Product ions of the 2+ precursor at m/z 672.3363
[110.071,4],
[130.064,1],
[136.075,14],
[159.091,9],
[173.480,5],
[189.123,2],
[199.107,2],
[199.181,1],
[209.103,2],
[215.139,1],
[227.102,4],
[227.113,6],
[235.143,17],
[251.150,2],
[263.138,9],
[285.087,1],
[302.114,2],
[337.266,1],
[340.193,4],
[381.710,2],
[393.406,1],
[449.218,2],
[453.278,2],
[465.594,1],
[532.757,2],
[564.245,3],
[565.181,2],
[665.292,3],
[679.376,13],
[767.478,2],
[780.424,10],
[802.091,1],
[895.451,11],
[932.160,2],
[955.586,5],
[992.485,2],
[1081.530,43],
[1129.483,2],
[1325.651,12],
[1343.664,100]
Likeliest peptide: YVWDTPEILHA, 0.99
Modified residues: none | Chemical formula: C64H90N14O18 | Share of listed intensity explained: 84% | From protein: Nebulin (NEB, P20929) | Species: Homo sapiens | Precursor neutral mass: 1342.658 Da | Order taken from the database: Y1-V2, P6-E7, H10-A11
Identified fragments:
- 110.071: imm(H)
- 136.075: imm(Y)
- 159.091: imm(W)
- 199.107: internal-TP
- 209.103: y2-H2O
- 227.102: internal-PE
- 227.113: y2
- 235.143: a2
- 251.150: internal-LH
- 263.138: b2
- 302.114: internal-WD
- 381.710: y7-H2O 2+
- 449.218: b3
- 453.278: y4
- 564.245: b4
- 665.292: b5
- 679.376: y6
- 780.424: y7
- 895.451: y8
- 1081.530: y9
- 1343.664: prec

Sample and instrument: Sample organism: Homo sapiens. Recorded for this sample: run type: fraction series; strain: SK-N-MC expressing HLA-A*02:01; material: cells; health: Ewing sarcoma; treatment: untreated; extract: HLA class I peptides (bb7.2 immunoprecipitation); fraction: 1. The workflow contained no protease digestion step. Instrument for these spectra: Orbitrap Fusion.